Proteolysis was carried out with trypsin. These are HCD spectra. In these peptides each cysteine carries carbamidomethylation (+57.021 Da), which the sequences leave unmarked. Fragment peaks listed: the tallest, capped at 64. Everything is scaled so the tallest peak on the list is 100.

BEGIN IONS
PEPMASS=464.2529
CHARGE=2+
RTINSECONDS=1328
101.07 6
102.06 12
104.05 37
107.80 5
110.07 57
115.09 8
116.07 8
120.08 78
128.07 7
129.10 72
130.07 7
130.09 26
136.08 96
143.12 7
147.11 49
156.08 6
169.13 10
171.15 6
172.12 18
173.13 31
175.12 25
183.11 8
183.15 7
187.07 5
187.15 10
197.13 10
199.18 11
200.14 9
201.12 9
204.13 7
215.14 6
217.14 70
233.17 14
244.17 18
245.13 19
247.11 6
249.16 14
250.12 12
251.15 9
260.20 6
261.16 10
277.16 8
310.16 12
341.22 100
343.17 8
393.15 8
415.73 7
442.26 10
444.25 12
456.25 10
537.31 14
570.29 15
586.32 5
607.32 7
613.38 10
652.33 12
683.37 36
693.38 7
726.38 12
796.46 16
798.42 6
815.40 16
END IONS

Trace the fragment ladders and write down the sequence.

The uncharged mass of the precursor at m/z 464.2529 (2+) is 926.491 Da.

y ions read from the C-terminal end; the starting point is water plus a proton (19.018):
y1 147.11: +128.09 = K
y2 244.17: +97.06 = P
y3 341.22: +97.05 = P
y4 456.25: +115.03 = D
y5 570.29: +114.04 = N
y6 683.37: +113.08 = L/I
y7 796.46: +113.09 = L/I
Subtract the last y ion from the whole peptide (MH+): 131.04 = M

Peptide: MLINDPPK | calculated mass: 926.490 Da. The mass differences alone cannot distinguish L from I.

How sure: firm
Fragment annotation:
ion	m/z
imm. M	104.05
y1-H2O	129.10
y1-NH3	130.09
y1	147.11
a2	217.14
y2	244.17
b2	245.13
y3	341.22
internal IND	343.17
y4	456.25
y5	570.29
y6	683.37
y7	796.46